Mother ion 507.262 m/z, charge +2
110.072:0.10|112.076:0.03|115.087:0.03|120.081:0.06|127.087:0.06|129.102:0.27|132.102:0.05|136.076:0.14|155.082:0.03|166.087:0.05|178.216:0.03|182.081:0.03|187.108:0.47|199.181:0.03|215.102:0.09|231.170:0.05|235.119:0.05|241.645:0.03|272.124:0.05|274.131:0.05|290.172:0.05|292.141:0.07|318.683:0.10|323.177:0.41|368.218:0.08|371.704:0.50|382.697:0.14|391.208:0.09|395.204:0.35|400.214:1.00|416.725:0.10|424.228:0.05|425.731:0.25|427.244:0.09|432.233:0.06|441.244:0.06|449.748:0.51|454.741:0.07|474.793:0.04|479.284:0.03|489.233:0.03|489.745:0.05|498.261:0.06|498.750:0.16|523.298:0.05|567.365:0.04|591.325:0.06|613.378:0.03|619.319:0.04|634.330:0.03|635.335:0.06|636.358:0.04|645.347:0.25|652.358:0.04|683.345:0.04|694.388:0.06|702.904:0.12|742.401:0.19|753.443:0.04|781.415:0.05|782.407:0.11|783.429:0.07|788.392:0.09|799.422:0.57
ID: DVGPHIGRY, probability 0.99
PTMs: none
Elemental formula: C45H68N14O13
Matched intensity: 67%
Bond coverage: 6 of 8
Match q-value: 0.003
Protein match: Neuropilin-1 (NRP1, O14786)
Observed mass: 1012.509 Da
Residues the ladder does not order: H5-I6, G7-R8
Annotation:
110.072:0.10 (H immonium)|112.076:0.03 (none)|115.087:0.03 (none)|120.081:0.06 (none)|127.087:0.06 (GP-CO internal)|129.102:0.27 (none)|132.102:0.05 (none)|136.076:0.14 (Y immonium)|155.082:0.03 (GP internal)|166.087:0.05 (none)|178.216:0.03 (none)|182.081:0.03 (y1)|187.108:0.47 (a2)|199.181:0.03 (none)|215.102:0.09 (b2)|231.170:0.05 (none)|235.119:0.05 (PH internal)|241.645:0.03 (none)|272.124:0.05 (b3)|274.131:0.05 (none)|290.172:0.05 (none)|292.141:0.07 (GPH internal)|318.683:0.10 (none)|323.177:0.41 (y5(2+))|368.218:0.08 (none)|371.704:0.50 (y6(2+))|382.697:0.14 (none)|391.208:0.09 (VGPH internal)|395.204:0.35 (y3)|400.214:1.00 (y7(2+))|416.725:0.10 (b8(2+))|424.228:0.05 (none)|425.731:0.25 (none)|427.244:0.09 (none)|432.233:0.06 (none)|441.244:0.06 (none)|449.748:0.51 (y8(2+))|454.741:0.07 (none)|474.793:0.04 (none)|479.284:0.03 (none)|489.233:0.03 (none)|489.745:0.05 (none)|498.261:0.06 (precursor-H2O(2+))|498.750:0.16 (precursor-NH3(2+))|523.298:0.05 (none)|567.365:0.04 (none)|591.325:0.06 (a6)|613.378:0.03 (none)|619.319:0.04 (b6)|634.330:0.03 (none)|635.335:0.06 (none)|636.358:0.04 (none)|645.347:0.25 (y5)|652.358:0.04 (none)|683.345:0.04 (none)|694.388:0.06 (none)|702.904:0.12 (none)|742.401:0.19 (y6)|753.443:0.04 (none)|781.415:0.05 (none)|782.407:0.11 (none)|783.429:0.07 (none)|788.392:0.09 (none)|799.422:0.57 (y7)

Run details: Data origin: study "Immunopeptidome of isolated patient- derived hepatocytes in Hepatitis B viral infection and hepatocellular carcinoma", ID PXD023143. Taxon: Homo sapiens. Sample details: extract: HLA-I bound peptides (immunoprecipitation). Protease digestion: not performed. Setup: Orbitrap Fusion Lumos, HCD.